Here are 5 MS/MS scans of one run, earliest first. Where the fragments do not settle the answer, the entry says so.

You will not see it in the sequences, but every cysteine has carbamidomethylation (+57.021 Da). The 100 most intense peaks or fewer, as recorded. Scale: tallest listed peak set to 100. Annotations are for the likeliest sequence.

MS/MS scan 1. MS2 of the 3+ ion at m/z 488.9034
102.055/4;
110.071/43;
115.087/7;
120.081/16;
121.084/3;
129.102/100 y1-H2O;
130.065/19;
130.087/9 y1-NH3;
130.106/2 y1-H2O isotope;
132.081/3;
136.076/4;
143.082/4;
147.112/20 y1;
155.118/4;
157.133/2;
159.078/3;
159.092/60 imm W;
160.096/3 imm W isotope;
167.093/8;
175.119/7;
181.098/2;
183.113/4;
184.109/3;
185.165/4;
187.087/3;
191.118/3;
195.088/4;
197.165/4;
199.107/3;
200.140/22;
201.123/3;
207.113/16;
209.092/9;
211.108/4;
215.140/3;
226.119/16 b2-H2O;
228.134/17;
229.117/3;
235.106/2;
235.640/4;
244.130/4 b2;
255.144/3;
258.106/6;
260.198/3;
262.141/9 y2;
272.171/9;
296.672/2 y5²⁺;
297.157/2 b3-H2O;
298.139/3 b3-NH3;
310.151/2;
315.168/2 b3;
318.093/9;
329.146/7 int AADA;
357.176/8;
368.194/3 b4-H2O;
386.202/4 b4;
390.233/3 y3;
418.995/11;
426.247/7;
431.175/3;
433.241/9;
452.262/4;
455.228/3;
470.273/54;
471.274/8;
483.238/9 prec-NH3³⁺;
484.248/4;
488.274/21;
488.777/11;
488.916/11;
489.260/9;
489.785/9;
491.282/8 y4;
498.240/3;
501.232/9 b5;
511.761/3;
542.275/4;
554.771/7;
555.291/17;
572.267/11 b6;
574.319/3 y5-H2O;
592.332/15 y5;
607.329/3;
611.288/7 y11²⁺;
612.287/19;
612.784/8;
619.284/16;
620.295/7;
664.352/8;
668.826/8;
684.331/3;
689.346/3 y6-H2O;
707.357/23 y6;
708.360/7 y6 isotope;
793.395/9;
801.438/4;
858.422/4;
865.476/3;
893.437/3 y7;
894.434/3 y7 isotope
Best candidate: DKAADAWDTTKDK (prob. 99%)
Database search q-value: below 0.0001
Precursor neutral mass: 1463.688 Da
Residues whose order the peaks leave open: D1-K2
Likely co-fragmented peptide: KIDSDIEGHPTPR (3+, m/z 488.92): y1 = 175.119; y2 = 272.171; y4 = 470.273; y5 = 607.329; y6 = 664.352; y7 = 793.395; b8 = 858.422

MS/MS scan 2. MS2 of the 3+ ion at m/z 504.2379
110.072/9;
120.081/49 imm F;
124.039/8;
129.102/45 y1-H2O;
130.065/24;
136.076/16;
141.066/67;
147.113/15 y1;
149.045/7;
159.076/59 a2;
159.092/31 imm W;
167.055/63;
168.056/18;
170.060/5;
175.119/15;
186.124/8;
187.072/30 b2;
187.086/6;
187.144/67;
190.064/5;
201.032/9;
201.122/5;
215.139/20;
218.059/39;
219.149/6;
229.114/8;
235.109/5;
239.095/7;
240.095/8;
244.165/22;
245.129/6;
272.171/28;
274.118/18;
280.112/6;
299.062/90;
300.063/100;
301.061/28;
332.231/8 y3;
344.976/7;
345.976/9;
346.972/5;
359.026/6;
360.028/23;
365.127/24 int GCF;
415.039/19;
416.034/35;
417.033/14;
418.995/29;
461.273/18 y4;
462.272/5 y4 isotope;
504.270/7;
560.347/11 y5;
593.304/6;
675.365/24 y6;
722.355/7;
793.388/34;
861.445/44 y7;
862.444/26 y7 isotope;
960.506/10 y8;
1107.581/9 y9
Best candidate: GEGCFVWDVEGKK (prob. 99%)
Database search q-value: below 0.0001
Precursor neutral mass: 1509.692 Da
Residues whose order the peaks leave open: G1-E2, G3-C4, G11-K12

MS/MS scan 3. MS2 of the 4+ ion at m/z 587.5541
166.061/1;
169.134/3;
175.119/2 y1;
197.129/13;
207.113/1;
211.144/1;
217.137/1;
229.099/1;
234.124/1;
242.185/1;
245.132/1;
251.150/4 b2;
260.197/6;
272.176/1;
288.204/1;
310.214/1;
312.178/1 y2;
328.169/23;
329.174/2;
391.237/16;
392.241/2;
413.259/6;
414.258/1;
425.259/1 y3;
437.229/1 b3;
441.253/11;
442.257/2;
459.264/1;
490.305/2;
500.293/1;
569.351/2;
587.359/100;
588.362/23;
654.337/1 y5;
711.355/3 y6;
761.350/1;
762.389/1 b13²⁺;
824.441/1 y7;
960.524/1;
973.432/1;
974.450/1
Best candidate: IHWLGPNYKEEGVLGNDIHR (prob. 90%)
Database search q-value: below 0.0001
Precursor neutral mass: 2346.187 Da
Residues whose order the peaks leave open: I1-H2, L4-V13, N16-D17

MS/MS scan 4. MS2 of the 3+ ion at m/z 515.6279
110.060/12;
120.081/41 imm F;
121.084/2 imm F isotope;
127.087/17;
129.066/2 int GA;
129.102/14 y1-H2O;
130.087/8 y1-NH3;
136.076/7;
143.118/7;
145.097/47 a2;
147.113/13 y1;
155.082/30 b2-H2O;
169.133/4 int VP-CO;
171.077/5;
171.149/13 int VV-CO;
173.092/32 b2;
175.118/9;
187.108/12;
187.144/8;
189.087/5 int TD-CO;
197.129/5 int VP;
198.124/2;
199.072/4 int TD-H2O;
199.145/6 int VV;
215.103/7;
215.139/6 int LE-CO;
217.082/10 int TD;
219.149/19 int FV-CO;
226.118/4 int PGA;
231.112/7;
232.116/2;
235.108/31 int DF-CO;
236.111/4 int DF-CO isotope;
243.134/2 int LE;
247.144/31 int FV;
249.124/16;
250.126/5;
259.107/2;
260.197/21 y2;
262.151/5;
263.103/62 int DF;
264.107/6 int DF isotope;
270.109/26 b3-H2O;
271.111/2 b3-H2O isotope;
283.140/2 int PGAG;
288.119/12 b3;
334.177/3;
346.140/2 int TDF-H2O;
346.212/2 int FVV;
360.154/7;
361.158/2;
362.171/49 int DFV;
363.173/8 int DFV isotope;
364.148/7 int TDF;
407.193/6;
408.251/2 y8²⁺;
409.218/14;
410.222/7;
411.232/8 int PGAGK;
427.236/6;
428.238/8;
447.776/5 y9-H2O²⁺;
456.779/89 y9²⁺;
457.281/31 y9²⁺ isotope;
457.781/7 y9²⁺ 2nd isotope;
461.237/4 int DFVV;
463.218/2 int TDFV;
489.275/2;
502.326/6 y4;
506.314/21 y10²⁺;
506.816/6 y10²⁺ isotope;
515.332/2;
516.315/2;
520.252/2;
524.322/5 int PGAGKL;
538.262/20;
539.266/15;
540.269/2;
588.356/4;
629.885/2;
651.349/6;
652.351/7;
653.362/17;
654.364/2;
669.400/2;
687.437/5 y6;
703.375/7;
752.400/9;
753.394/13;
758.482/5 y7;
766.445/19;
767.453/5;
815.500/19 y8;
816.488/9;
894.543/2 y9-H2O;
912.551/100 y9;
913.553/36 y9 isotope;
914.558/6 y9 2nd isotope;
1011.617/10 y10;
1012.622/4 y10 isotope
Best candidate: ATDFVVPGAGKLEIK (prob. 99%)
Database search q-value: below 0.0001
Precursor neutral mass: 1543.862 Da
Residues whose order the peaks leave open: A1-T2, F4-V5, G10-K11, L12-E13

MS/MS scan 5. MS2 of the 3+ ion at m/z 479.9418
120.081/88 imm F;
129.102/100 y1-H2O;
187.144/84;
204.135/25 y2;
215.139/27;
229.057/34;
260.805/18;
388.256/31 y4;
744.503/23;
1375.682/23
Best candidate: KIFDFGTLQLAGK (prob. 60%)
Precursor neutral mass: 1436.804 Da

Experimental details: organism=Caenorhabditis elegans. Young adult worms sonicated in PTS buffer; biotinylated proteins enriched on streptavidin agarose; reduced, alkylated, trypsin digested, detergent removed, C18 desalted. The sample: material: whole animals, neuronal proteins labelled by TurboID; genotype: pan-neuronal pkc-1(A160E) gain of function; pan-neuronal TurboID; time: young adult; extract: streptavidin-enriched proteins, total peptides. Proteins were digested with trypsin. The peptide ions were fragmented by HCD; the mass spectrometer was Q Exactive HF.